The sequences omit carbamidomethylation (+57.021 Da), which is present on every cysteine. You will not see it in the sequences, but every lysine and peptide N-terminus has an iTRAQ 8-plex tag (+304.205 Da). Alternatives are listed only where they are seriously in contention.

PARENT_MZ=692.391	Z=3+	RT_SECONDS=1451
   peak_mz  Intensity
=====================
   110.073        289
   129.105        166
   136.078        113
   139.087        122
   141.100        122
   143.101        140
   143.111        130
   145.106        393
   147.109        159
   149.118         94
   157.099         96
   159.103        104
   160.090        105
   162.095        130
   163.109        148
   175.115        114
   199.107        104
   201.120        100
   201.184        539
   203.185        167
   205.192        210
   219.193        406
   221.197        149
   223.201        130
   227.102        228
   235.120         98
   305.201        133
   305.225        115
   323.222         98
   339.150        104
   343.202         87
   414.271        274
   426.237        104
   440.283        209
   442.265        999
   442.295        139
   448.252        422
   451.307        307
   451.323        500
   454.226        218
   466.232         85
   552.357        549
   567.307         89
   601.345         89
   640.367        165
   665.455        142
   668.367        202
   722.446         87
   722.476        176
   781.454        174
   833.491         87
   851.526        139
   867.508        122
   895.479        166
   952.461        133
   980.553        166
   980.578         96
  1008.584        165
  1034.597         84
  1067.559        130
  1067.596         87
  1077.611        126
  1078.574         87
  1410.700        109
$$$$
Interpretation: HPELNISEEGITK [very high, 99%]
Mods: only the fixed ones
Elemental formula: C77[13C]14H151N23[15N]2O29
Monoisotopic mass: 2074.1520 Da
Intensity explained: 47%
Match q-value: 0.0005
Protein match: HMG box domain-containing protein (UBTF, A0ABI7WNL0)
Protein positions: 263-275
Organism: Felis catus
Precursor neutral mass: 2074.151 Da
Peaks accounted for: 110.073 [Imm-H]; 199.107 [internal PE-CO]; 227.102 [internal PE]; 414.271 [a1]; 442.265 [b1]; 448.252 [b5++]; 451.323 [y1]; 552.357 [y2]; 640.367 [a3]; 665.455 [y3]; 668.367 [b3]; 722.476 [y4]; 781.454 [b4]; 833.491 [y5-H2O]; 851.526 [y5]; 867.508 [a5]; 895.479 [b5]; 980.553 [y6]; 1008.584 [b6]; 1067.596 [y7]; 1077.611 [b7-H2O]; 1078.574 [b7-NH3]; 1410.700 [b10]

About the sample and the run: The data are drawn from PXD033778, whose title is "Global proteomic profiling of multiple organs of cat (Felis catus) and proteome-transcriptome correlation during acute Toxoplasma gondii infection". The specimen is from Felis catus. Sample details: time: 7 days post-infection. Protease used: trypsin. The instrument in this experiment was TripleTOF 5600.